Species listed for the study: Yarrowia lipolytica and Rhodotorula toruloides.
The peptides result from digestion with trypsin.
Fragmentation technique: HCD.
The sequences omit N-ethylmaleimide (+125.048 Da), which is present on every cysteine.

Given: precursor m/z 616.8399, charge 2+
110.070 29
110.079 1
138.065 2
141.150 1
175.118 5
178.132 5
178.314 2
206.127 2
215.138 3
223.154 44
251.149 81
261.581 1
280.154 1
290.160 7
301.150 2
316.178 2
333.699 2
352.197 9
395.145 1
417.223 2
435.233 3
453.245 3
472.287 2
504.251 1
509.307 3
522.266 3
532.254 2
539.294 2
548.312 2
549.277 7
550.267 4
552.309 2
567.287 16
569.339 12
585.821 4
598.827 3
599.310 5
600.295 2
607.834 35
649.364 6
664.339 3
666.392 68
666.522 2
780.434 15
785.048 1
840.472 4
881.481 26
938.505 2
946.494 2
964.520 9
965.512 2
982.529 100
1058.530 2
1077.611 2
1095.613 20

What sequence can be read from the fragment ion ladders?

The neutral mass is 1231.665 Da for the 2+ precursor at m/z 616.8399.

y ladder as read from the C-terminus, with water plus a proton (19.018) as the base:
y1 175.118: +156.100 = R
y ion 472.287: +297.169 = a gap that this step does not resolve
y ion 569.339: +97.052 = P
y ion 666.392: +97.053 = P
y ion 780.434: +114.042 = N
y ion 881.481: +101.047 = T
y ion 982.529: +101.048 = T
y ion 1095.613: +113.084 = L/I
From the last y ion up to MH+: 137.06 = H

b-ion series, N-terminus onward, starting at 1.007 (a proton):
b2 251.149: +250.142 = possibly H + L/I
b3 352.197: +101.048 = T
b4 453.245: +101.048 = T
b5 567.287: +114.042 = N
b6 664.339: +97.052 = P

These steps get as far as HLTTNPP[297.169]R, leaving the gaps open. Leu and Ile weigh the same, so both are written L.

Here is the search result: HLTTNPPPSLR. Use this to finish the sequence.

297.169 Da is PSL, whose residues add up to 297.169.
Total: 1231.667 Da calculated, 1231.665 Da from the precursor.

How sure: confident, 99%
Explained peaks:
- Imm-H, 110.070
- y1, 175.118
- internal LT, 215.138
- a2, 223.154
- b2, 251.149
- y6^2+, 333.699
- b3, 352.197
- b4-H2O, 435.233
- b4, 453.245
- y4, 472.287
- a5, 539.294
- y10^2+, 548.312
- b5-H2O, 549.277
- y5-NH3, 552.309
- b5, 567.287
- y5, 569.339
- precursor-H2O^2+, 607.834
- y6-NH3, 649.364
- b6, 664.339
- y6, 666.392
- y7, 780.434
- y8, 881.481
- y9-H2O, 964.520
- y9, 982.529
- y10-H2O, 1077.611
- y10, 1095.613